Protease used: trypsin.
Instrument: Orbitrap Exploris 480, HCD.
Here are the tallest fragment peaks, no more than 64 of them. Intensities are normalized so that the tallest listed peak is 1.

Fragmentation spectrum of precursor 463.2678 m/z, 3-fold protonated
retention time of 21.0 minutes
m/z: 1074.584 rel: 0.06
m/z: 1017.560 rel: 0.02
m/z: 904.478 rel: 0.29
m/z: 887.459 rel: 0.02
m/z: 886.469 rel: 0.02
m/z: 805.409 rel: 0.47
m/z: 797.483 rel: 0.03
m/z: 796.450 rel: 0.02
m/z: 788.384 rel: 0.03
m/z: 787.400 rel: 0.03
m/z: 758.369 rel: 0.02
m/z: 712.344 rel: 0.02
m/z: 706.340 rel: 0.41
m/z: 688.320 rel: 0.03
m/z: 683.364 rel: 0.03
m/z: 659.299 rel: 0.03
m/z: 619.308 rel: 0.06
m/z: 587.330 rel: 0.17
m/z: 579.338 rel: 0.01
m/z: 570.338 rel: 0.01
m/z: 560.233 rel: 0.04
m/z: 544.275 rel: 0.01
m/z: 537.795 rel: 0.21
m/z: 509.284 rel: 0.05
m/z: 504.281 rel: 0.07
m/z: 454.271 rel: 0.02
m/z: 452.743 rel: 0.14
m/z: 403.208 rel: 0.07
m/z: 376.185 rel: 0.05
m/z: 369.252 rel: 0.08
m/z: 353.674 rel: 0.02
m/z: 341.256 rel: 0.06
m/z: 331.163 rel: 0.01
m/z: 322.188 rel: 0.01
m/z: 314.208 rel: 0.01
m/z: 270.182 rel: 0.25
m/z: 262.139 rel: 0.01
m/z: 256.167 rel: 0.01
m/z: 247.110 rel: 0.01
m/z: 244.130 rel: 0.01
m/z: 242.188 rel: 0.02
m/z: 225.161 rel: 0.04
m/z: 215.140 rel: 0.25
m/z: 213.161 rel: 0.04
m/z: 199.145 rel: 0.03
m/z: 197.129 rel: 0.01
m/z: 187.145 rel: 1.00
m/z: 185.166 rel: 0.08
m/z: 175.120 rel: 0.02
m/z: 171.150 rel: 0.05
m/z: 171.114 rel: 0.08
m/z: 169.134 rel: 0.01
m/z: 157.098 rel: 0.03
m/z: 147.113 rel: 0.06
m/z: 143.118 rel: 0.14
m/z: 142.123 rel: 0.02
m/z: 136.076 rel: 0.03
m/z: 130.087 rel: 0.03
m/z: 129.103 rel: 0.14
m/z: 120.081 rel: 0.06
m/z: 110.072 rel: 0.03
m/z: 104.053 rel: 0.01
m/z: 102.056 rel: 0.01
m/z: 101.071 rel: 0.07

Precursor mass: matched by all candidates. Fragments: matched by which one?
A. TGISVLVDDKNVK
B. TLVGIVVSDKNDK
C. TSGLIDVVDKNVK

Answer: B
Matched b and y ions per candidate: 1 for A, 18 for B and 1 for C.

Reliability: high, 99%
Fragment matches:
187.145 → a2
805.409 → y7
706.340 → y6
904.478 → y8
270.182 → internal LVG
215.140 → b2
537.795 → y10(2+)
587.330 → y11(2+)
143.118 → internal GI-CO
452.743 → y8(2+)
129.103 → y1-H2O
171.114 → internal GI
185.166 → internal LV-CO
369.252 → internal VGIV
504.281 → y4
403.208 → y7(2+)
1074.584 → y10
619.308 → y5
147.113 → y1
171.150 → internal VV-CO
509.284 → y9(2+)
376.185 → y3
213.161 → internal LV
787.400 → y7-H2O
788.384 → y7-NH3
199.145 → internal VV
130.087 → y1-NH3
157.098 → internal VG
886.469 → y8-H2O
887.459 → y8-NH3
353.674 → y6(2+)
1017.560 → y9
262.139 → y2
244.130 → y2-H2O
197.129 → b2-H2O
314.208 → b3
331.163 → internal SDK